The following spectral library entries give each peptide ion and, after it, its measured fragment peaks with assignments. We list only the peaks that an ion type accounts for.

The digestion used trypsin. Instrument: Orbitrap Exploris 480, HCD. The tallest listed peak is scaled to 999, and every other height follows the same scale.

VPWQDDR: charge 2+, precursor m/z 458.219
(159.092,81) Imm-W
(169.134,137) a2
(175.119,169) y1
(197.128,96) b2
(256.144,119) internal-PW-CO
(284.139,148) internal-PW
(290.146,239) y2
(351.646,44) y5-NH3 2+
(360.159,35) y5 2+
(400.173,28) y6-NH3 2+
(405.173,71) y3
(408.685,999) y6 2+
(412.198,28) internal-PWQ
(516.204,47) y4-NH3
(527.225,82) internal-PWQD
(533.232,354) y4
(719.311,650) y5
(816.364,253) y6
Confidence: high

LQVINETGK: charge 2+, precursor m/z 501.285
(101.071,262) Imm-Q
(102.055,212) Imm-E
(129.102,556) y1-H2O
(130.086,434) y1-NH3
(147.113,817) y1
(214.155,960) a2
(224.139,488) b2-H2O
(225.123,362) b2-NH3
(242.150,999) b2
(305.182,211) y3
(435.738,256) y8-H2O 2+
(548.268,363) y5
(661.352,503) y6
(760.423,962) y7
(871.452,263) y8-NH3
Confidence: high

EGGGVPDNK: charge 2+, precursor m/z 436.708
(102.055,131) a1
(129.102,469) y1-H2O
(130.086,142) y1-NH3
(147.113,252) y1
(169.061,99) b2-H2O
(226.082,61) b3-H2O
(261.156,265) y2
(283.103,314) b4-H2O
(327.130,73) internal-PDN
(376.181,93) y3
(455.224,59) y4-H2O
(473.235,999) y4
(686.345,63) y7
Confidence: high

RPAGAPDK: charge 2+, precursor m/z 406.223
(129.102,945) y1-H2O
(130.086,626) y1-NH3
(147.113,999) y1
(262.140,111) y2
(359.192,215) y3
(425.262,269) a5
(453.257,927) b5
(655.339,122) y7
(665.336,894) b7
Confidence: high